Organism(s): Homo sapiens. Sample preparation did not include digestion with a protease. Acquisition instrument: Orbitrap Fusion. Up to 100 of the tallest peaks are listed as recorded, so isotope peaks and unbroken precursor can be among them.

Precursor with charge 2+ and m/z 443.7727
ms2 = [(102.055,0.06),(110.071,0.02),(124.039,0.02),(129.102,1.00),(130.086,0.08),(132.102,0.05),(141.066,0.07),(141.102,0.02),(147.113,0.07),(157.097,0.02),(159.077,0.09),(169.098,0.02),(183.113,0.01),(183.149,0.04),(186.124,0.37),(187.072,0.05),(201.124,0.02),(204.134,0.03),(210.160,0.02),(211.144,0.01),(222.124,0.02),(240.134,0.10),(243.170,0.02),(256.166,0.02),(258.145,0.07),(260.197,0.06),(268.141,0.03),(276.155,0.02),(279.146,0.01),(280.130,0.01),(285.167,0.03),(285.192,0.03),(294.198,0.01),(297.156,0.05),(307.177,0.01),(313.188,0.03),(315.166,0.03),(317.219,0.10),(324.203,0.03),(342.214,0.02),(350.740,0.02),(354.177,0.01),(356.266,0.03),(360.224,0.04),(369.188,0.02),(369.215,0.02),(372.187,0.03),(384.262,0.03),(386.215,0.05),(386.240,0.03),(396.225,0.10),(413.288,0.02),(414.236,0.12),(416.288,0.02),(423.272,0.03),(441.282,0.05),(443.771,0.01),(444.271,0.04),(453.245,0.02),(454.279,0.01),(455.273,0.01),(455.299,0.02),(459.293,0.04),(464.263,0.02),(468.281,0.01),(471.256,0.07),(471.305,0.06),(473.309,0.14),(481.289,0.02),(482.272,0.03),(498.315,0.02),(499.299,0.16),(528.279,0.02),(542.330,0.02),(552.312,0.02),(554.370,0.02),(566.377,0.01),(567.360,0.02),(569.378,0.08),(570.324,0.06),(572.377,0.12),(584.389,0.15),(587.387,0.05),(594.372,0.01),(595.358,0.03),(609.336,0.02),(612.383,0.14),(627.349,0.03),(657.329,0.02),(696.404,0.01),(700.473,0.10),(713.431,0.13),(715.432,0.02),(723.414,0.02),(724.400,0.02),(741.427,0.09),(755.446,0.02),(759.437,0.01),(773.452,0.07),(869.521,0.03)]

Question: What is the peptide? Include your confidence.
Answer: GEKVGVGKI
Estimated confidence: 99%

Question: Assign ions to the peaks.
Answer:
132.10,y1 +I
260.20,y2 +K
317.22,y3 +G
416.29,y4 +V
473.31,y5 +G
572.38,y6 +V
700.47,y7 +K
350.74,y7^2+
187.07,b2 +GE
315.17,b3 +K
414.24,b4 +V
471.26,b5 +G
570.32,b6 +V
627.35,b7 +G
755.45,b8 +K
243.17,y2-17
297.16,b3-18
396.23,b4-18
453.25,b5-18
552.31,b6-18
609.34,b7-18
369.22,b8-18^2+
159.08,a2
386.24,a4
542.33,a6
443.77,prec^2+
256.17,internal-VGV
285.19,internal-KVG
313.19,internal-VGVG
342.21,internal-GVGK
384.26,internal-KVGV
102.06,imm(E)

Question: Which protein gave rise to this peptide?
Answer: Cytoplasmic 60S subunit biogenesis factor ZNF622 (ZNF622, Q969S3), residues 296 to 304.